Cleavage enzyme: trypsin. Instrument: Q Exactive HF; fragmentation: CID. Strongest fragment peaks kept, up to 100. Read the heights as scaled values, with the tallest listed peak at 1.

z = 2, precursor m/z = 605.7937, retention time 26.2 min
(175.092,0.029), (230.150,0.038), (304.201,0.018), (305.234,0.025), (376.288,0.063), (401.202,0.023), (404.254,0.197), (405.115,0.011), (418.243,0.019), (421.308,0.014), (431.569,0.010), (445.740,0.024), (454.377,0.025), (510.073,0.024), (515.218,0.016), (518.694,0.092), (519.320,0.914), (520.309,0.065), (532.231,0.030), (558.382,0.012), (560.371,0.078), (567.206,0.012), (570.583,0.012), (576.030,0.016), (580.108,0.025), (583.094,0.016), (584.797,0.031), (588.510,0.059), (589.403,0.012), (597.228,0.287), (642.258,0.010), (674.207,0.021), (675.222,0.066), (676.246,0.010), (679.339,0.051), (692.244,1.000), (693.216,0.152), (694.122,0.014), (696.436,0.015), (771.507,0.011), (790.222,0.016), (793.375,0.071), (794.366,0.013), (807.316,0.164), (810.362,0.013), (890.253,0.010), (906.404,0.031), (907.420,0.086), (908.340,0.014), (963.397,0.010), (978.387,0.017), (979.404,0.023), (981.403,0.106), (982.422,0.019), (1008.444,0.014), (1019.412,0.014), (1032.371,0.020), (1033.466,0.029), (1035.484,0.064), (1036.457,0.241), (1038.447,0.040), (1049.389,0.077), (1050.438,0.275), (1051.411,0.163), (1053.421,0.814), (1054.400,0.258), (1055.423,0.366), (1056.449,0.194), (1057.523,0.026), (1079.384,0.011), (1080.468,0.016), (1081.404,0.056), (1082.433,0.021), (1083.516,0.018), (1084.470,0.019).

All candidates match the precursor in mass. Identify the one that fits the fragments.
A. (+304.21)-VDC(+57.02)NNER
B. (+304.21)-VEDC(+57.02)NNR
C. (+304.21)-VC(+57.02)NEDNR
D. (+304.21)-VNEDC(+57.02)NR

A: (+304.21)-VDC(+57.02)NNER.

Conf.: firm
Identified fragments: 532.231 (y4) | 807.316 (y6) | 519.320 (b2) | 679.339 (b3) | 793.375 (b4) | 907.420 (b5) | 1036.457 (b6) | 515.218 (y4-17) | 1019.412 (b6-17) | 376.288 (a1) | 794.366 (b4 iso1)